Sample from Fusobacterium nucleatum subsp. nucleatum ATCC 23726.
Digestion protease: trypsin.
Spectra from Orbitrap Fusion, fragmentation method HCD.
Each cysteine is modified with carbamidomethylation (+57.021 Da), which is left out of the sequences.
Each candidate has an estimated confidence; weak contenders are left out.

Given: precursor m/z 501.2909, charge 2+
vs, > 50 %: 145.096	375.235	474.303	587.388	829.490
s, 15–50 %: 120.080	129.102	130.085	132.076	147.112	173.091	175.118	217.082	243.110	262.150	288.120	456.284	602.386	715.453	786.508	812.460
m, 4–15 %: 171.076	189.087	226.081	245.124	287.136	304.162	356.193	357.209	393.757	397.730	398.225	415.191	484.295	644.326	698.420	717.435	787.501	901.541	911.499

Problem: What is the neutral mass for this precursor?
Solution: 1000.567 Da, from (m/z − 1.00728) × 2.

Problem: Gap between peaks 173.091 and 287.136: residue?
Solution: The residue matching the gap of 114.045 is asparagine (N), residue mass 114.043.

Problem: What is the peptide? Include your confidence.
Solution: TANQLVLSR, probability 0.99

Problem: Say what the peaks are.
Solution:
| m/z | ion |
|---|---|
| 175.118 | y1 |
| 262.150 | y2 |
| 375.235 | y3 |
| 474.303 | y4 |
| 587.388 | y5 |
| 715.453 | y6 |
| 829.490 | y7 |
| 173.091 | b2 |
| 287.136 | b3 |
| 415.191 | b4 |
| 245.124 | y2-NH3 |
| 456.284 | y4-H2O |
| 698.420 | y6-NH3 |
| 812.460 | y7-NH3 |
| 145.096 | a2 |
| 243.110 | internal-NQ |
| 356.193 | internal-NQL |
Probably mixed in: TDAIKDLVK, 2+, precursor 501.79. Ions: y1 147.112, b2 217.082, b3 288.120, y5 602.386, b6 644.326, y7 786.508, y8 901.541